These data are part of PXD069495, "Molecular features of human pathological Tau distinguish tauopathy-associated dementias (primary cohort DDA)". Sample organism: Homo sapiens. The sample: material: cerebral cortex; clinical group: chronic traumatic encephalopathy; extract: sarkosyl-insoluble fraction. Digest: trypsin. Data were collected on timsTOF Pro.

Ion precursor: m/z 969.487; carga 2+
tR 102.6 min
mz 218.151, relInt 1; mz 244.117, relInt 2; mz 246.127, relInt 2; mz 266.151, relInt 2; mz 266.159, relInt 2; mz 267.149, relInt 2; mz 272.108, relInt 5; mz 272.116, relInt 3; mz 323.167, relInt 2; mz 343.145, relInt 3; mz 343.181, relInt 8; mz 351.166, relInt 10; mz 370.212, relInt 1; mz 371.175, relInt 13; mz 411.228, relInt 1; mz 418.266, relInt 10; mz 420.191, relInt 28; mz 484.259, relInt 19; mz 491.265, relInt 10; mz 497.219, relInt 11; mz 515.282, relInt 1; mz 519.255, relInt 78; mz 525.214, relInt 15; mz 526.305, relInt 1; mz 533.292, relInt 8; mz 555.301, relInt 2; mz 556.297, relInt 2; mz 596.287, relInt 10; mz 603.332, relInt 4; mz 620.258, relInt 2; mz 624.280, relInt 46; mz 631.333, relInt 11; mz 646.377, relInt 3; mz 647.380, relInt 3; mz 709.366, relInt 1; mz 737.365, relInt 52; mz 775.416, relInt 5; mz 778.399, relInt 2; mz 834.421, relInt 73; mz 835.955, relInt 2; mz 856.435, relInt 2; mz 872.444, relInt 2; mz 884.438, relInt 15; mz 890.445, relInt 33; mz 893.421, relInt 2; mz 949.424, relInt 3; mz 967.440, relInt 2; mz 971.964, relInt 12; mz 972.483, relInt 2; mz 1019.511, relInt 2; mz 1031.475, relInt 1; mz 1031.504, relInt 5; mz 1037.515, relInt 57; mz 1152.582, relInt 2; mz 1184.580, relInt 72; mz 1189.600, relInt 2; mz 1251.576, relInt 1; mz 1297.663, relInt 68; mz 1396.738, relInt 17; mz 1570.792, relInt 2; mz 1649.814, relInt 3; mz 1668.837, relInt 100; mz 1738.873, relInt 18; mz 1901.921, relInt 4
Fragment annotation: y2 +AK = 218.151; y4 +SI = 418.266; y5 +D = 533.292; y6 +L = 646.377; y7 +E = 775.416; y8 +D = 890.445; y9 +F = 1037.515; y9²⁺ = 519.255; y10 +F = 1184.580; y11 +L = 1297.663; y12 +V = 1396.738; y13 +C[+71.0371] = 1570.792; y14²⁺ +P = 834.421; y15 +A = 1738.873; y5-H2O = 515.282; y8-H2O = 872.444; y9-H2O = 1019.511; y14-H2O = 1649.814; b4-NH3 = 351.166; b5-NH3 = 525.214; b6-NH3 = 624.280; b7-NH3 = 737.365; b8-NH3 = 884.438; b9-NH3 = 1031.504; int PC[+71.0371] = 272.108; int APC[+71.0371] = 343.145; int PC[+71.0371]V = 371.175; int PC[+71.0371]VL = 484.259; int PC[+71.0371]VLFF = 778.399
Peptide call: QAAPC[+71.0371]VLFFDELDSIAK
Confidence: 99%
Modified residues: propionamide on C5
Calculated monoisotopic mass: 1936.9605 Da
Explained intensity: 72%
Cleavages seen: 13 of 16
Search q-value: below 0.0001